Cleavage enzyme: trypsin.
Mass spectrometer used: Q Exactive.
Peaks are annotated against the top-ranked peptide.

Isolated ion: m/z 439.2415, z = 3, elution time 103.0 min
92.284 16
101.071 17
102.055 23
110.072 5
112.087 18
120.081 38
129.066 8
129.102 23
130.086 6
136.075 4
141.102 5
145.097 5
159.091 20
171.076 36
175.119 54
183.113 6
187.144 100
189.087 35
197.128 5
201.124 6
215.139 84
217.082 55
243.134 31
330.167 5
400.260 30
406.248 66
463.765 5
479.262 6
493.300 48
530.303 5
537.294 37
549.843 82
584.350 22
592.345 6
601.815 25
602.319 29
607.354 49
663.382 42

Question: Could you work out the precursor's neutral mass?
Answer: Take the m/z, subtract 1.00728, multiply what remains by 3, and you get 1314.703 Da.

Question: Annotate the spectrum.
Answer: 175.119 is y(1) +R, 584.350 is y(6), 406.248 is y(8)^2 +AR, 463.765 is y(9)^2 +D, 537.294 is y(10)^2 +F, 601.815 is y(11)^2 +E, 243.134 is b(2) +LE, 215.139 is a(2), 102.055 is immonium E, 112.087 is immonium R-NH3, 120.081 is immonium F, 602.319 is y(11)^2+i

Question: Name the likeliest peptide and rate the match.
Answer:
#1 LEFDARPGALAR - 99%

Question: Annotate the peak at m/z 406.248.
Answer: The ion observed at m/z 406.248 is y(8)^2. It represents the last 8 residues (ARPGALAR), charge 2+.

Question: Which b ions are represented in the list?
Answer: b2.

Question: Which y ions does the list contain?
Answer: y1, y6, y8, y9, y10 and y11.

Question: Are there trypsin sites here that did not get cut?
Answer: Count: 0.